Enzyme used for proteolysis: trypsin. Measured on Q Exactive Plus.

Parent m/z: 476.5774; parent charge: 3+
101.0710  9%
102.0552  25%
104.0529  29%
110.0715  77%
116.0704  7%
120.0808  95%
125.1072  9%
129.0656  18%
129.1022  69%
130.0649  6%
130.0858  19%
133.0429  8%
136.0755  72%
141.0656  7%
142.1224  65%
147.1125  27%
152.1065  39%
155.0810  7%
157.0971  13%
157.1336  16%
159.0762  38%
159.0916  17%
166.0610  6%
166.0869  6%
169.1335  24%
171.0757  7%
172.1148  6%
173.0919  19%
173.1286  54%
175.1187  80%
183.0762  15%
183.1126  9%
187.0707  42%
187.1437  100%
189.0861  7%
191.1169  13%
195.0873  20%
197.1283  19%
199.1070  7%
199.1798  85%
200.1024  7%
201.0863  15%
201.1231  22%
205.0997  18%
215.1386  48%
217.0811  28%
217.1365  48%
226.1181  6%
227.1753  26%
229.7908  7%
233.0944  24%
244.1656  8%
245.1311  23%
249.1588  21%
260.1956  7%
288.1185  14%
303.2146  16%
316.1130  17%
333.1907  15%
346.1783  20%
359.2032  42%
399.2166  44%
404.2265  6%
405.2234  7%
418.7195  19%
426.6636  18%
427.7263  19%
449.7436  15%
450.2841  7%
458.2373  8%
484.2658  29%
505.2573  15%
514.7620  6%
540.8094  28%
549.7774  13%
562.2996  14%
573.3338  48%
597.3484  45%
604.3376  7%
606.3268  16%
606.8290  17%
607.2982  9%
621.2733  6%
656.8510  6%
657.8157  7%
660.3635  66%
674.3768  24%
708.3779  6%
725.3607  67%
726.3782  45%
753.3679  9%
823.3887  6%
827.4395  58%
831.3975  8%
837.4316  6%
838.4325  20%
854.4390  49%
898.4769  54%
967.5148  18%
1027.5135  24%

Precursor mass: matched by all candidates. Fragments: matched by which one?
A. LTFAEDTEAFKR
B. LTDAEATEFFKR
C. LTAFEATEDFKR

Candidate B. Matching the b and y ions to the spectrum gives 6 for A, 12 for B and 6 for C.

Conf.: high
Fragment annotation: 102.0552 Imm-E, 120.0808 Imm-F, 175.1187 y1+, 187.1437 a2+, 197.1283 b2-H2O+, 215.1386 b2+, 288.1185 int TDA, 303.2146 y2+, 316.1130 int DAE, 405.2234 y6-H2O++, 449.7436 y7++, 450.2841 y3+, 505.2573 y8-H2O++, 549.7774 y9++, 597.3484 y4+, 607.2982 y10++, 657.8157 y11++, 708.3779 y5-H2O+, 827.4395 y6+, 898.4769 y7+, 1027.5135 y8+
Another precursor seems to contribute: LTMLLGHSTLPSR [z=3] - 346.1783 b3+, 359.2032 y3+, 573.3338 y5+, 660.3635 y6+